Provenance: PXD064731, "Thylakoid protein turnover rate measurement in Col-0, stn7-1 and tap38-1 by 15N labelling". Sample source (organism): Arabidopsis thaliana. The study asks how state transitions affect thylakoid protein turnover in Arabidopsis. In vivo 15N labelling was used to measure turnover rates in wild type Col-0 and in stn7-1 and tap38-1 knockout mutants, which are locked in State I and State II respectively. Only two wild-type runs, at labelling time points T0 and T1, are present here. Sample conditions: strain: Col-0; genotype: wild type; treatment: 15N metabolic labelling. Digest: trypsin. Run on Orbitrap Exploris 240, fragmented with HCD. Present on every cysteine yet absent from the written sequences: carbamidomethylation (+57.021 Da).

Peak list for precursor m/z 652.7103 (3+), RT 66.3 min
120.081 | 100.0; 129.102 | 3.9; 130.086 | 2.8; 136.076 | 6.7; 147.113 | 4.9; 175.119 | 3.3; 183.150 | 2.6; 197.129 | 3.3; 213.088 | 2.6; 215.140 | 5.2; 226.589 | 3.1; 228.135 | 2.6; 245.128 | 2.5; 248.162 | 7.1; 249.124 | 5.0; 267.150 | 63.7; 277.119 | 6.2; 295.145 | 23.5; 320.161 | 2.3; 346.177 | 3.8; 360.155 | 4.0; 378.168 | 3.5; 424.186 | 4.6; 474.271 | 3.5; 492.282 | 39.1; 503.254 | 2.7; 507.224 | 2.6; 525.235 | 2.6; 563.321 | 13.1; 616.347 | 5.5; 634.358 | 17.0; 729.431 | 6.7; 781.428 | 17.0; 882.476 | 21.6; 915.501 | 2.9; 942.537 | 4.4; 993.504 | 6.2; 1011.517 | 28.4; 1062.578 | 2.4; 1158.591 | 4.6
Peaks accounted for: 175.119 [y1+] | 503.254 [y4+] | 616.347 [y5+] | 729.431 [y6+] | 942.537 [y8+] | 915.501 [b8+] | 120.081 [imm(F)]
Peptide call: KFNLNVQAVNVLLDNVR - 90%
PTMs: none | Elemental formula: C87H146N26O25 | Calculated mass: 1955.0952 Da | Bond coverage: 6 of 16 | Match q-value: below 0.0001 | Measured neutral mass: 1955.109 Da
Another precursor seems to contribute: FFETFAAPFTK/2 at m/z 653.33, with 147.113 [y1+] | 248.162 [y2+] | 295.145 [b2+] | 424.186 [b3+] | 492.282 [y4+] | 525.235 [b4+] | 563.321 [y5+] | 634.358 [y6+] | 781.428 [y7+] | 882.476 [y8+] | 1011.517 [y9+] | 1158.591 [y10+]